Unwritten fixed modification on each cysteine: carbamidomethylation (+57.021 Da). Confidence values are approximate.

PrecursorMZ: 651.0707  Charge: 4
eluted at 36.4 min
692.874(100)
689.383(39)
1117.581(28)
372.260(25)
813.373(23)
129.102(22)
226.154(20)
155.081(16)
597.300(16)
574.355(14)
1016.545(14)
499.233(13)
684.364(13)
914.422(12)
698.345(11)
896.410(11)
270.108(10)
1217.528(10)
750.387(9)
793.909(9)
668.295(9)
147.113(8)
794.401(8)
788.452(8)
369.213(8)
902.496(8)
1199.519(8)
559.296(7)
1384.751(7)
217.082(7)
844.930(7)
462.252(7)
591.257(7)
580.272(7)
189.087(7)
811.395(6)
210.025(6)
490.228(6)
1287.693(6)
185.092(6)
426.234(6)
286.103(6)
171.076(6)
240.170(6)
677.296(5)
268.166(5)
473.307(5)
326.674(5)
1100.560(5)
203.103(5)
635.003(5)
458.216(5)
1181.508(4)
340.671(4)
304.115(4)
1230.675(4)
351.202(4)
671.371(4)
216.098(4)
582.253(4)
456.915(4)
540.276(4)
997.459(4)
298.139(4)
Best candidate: KPAENGTDTTSDPGITNNVDTTPKK
P(correct): 99%
Other contenders: -
PTMs: none
Calculated mass: 2600.2566 Da
Matched intensity: 87%
Protein match: Protein 4.1 homolog isoform X1 (LOC113494423, A0A7E5VJS5)
Location: 430-454
Taxon: Trichoplusia ni
Precursor neutral mass: 2600.254 Da
Residues whose order the peaks leave open: K1-P2, A3-E4, P23-K24
Annotated peaks:
ion	m/z
y1-H2O	129.10
y1	147.11
PG internal	155.08
TS-H2O internal	171.08
TT-H2O internal	185.09
TS internal	189.09
TT internal	203.10
TN internal	216.10
TD internal	217.08
b2	226.15
PGI internal	268.17
DPG internal	270.11
TSD-H2O internal	286.10
PAE internal	298.14
TSD internal	304.12
b7-H2O(2+)	340.67
PGIT internal	369.21
y3	372.26
b4	426.23
y13(3+)	462.25
y4	473.31
b10-H2O(2+)	499.23
b5	540.28
y10(2+)	559.30
y5	574.36
b6-NH3	580.27
b6	597.30
y6-H2O	671.37
b14-H2O(2+)	677.30
y13-NH3(2+)	684.36
y6	689.38
y13(2+)	692.87
b7	698.35
y14(2+)	750.39
y7	788.45
y15(2+)	793.91
b8	813.37
b9-H2O	896.41
y8	902.50
b9	914.42
b10-H2O	997.46
y9	1016.55
y10-NH3	1100.56
y10	1117.58
b12-H2O	1199.52
b12	1217.53
y11	1230.68
y12	1287.69
y13	1384.75

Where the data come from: The analysed material came from Trichoplusia ni. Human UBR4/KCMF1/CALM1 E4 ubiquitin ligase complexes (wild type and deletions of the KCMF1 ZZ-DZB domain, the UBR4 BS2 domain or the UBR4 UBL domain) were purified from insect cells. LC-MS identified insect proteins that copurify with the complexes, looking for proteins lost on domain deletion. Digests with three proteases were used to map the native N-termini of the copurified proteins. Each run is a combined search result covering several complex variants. The sample: strain: High Five cells; material: purified recombinant human UBR4/KCMF1/CALM1 complex with copurified insect proteins; extract: HisTrap affinity and size-exclusion purification. The peptides result from digestion with trypsin. Instrument: Orbitrap Exploris 480; fragmentation: HCD.